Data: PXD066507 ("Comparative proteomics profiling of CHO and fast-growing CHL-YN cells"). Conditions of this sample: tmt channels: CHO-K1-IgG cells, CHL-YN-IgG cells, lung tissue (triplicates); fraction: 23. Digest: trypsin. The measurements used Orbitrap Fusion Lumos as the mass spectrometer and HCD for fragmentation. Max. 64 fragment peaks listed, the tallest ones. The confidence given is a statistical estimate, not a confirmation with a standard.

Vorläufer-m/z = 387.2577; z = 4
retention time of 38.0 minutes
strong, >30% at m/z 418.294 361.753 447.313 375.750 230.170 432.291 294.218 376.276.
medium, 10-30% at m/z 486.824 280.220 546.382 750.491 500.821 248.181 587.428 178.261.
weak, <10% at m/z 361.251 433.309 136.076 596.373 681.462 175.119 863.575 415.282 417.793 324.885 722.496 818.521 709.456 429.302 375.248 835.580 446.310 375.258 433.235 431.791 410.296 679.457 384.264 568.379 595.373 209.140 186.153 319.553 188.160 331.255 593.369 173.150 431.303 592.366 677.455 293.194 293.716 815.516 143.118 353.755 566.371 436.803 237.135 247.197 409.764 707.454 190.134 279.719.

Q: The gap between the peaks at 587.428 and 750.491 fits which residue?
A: gap=163.063; residue=tyrosine (Y); residue mass=163.063

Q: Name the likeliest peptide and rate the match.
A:
1. [+229.1629]-K[+229.1629]YIHVAK[+229.1629] - high, 99%

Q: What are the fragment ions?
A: y1 at 376.28; y2 at 447.31; y3 at 546.38; b1 at 587.43; b1^2 at 294.22; b2 at 750.49; b2^2 at 375.75; b3 at 863.58; b3^2 at 432.29; b4^2 at 500.82; y2-H2O at 429.30; a2 at 722.50; a3 at 835.58; int HV-CO at 209.14; int HV at 237.14; immonium Y at 136.08; tag ion at 230.17